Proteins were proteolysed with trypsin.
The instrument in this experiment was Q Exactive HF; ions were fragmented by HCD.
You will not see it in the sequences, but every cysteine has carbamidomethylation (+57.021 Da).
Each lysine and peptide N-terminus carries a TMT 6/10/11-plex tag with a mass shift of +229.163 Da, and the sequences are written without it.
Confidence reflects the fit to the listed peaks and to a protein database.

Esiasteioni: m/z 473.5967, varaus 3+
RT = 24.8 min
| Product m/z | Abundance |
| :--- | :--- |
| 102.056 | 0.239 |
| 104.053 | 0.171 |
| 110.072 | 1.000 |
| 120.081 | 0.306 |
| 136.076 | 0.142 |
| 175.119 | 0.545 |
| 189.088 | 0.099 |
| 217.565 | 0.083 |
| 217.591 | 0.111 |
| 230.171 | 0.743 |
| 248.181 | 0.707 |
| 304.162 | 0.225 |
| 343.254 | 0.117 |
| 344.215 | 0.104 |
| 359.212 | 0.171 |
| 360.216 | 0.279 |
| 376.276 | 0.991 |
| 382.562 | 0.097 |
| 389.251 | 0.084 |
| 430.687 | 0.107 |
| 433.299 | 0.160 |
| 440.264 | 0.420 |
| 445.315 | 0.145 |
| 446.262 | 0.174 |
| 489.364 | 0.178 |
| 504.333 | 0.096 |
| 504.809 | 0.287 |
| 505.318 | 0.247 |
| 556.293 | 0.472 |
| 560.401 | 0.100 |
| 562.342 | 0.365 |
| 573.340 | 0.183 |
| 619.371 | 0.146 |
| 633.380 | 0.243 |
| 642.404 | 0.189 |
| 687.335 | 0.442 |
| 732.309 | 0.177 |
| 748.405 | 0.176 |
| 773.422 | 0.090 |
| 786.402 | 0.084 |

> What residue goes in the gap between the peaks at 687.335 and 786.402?
A difference of 99.067 is observed; it matches valine (V), residue mass 99.068.

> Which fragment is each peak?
{"y1": 376.276, "y2": 505.318, "y3": 562.342, "y4": 633.380, "b1": 344.215, "b3": 556.293, "b4": 687.335, "b5": 786.402, "imm E": 102.056, "imm M": 104.053, "intact tag": 230.171}

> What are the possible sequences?
NPDMVAGEK
Confidence: 0.99
Alternatives: n/a

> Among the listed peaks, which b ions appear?
b1, b3, b4 and b5.

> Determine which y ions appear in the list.
y1, y2, y3 and y4.

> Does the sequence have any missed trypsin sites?
There are none.